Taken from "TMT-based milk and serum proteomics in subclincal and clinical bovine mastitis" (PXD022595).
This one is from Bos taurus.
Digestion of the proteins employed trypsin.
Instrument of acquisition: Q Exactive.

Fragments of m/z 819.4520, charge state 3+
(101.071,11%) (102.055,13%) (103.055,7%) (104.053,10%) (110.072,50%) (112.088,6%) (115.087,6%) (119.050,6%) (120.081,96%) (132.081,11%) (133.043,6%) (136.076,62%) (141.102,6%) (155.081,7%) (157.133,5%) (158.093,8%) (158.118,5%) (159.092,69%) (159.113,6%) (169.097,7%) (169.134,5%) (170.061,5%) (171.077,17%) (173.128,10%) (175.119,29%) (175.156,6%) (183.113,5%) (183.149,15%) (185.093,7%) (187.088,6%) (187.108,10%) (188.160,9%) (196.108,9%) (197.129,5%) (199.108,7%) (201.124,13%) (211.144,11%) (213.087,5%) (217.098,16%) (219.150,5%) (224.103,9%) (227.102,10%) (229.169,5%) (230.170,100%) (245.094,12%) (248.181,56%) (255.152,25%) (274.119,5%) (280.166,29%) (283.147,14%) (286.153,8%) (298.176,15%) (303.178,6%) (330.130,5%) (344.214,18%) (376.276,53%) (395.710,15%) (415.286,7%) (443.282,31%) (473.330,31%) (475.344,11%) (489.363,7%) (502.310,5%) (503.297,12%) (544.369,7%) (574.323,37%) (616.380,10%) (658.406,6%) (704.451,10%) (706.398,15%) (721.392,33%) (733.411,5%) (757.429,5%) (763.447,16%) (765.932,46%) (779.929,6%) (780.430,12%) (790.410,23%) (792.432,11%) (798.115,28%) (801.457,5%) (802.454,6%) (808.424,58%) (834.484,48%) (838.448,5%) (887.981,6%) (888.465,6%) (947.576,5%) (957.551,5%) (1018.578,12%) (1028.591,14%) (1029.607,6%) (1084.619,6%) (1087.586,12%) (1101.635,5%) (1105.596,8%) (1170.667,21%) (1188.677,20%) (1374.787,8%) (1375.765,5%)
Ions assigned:
175.119  y1 +R
303.178  y3 +GA
503.297  y5 +SL
616.380  y6 +L
763.447  y7 +F
834.484  y8 +A
947.576  y9 +L
344.214  b1 +(tmt)-N
443.282  b2 +V
574.323  b3 +M
721.392  b4 +F
808.424  b5 +S
1105.596  b8 +PLS
158.093  y1-17
286.153  y3-17
1188.677  y12-64
790.410  b5-18
1087.586  b8-18
415.286  a2
780.430  a5
798.115  precursor-64^3+
280.166  internal SPL-18
298.176  internal SPL
104.053  imm. M
112.088  imm. R-17
120.081  imm. F
230.170  intact tag
Leading candidate: (tmt)-NVMFSPLSVSM(ox)ALAFLSLGAR
Confidence in the match: strong
Other contenders: none in contention
PTMs: a TMT 6/10/11-plex tag on the N-terminus and oxidation on M11; Calculated monoisotopic mass: 2455.3170 Da; Mass error: +7.0 ppm; Matched intensity: 42%; Cleavages seen: 13 of 20; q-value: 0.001; Residues the ladder does not order: P6-S8, V9-A12, S17-L18, G19-A20